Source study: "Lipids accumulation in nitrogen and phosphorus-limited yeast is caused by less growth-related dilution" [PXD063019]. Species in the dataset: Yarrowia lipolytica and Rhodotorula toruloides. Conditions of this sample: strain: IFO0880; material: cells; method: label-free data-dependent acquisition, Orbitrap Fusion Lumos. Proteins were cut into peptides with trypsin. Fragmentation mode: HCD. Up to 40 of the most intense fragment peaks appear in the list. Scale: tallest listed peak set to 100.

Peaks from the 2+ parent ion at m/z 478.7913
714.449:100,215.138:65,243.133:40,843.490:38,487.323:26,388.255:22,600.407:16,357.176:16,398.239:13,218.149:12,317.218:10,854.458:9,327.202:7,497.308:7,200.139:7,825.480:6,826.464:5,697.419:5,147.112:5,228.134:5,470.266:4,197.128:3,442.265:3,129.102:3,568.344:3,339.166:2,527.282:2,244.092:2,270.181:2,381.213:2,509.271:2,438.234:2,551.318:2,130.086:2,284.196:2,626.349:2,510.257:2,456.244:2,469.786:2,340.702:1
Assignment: LEVAGGVLAK, probability 98%
Modifications: none | Chemical formula: C43H77N11O13 | Backbone bonds with an ion: 7 of 9 | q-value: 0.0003 | From protein: Dibasic-processing endoprotease (XPR6, P42781) | Location: 90-99
Ion assignments: 147.11 = y1, 218.15 = y2, 487.32 = y5, 714.45 = y8, 843.49 = y9, 243.13 = b2, 527.28 = b6, 626.35 = b7, 129.10 = y1-H2O, 130.09 = y1-NH3, 200.14 = y2-H2O, 697.42 = y8-NH3, 825.48 = y9-H2O, 826.46 = y9-NH3, 509.27 = b6-H2O, 215.14 = a2, 469.79 = parent-H2O++, 228.13 = internal VAG, 270.18 = internal GVL, 284.20 = internal VLA, 327.20 = internal GGVL, 357.18 = internal EVAG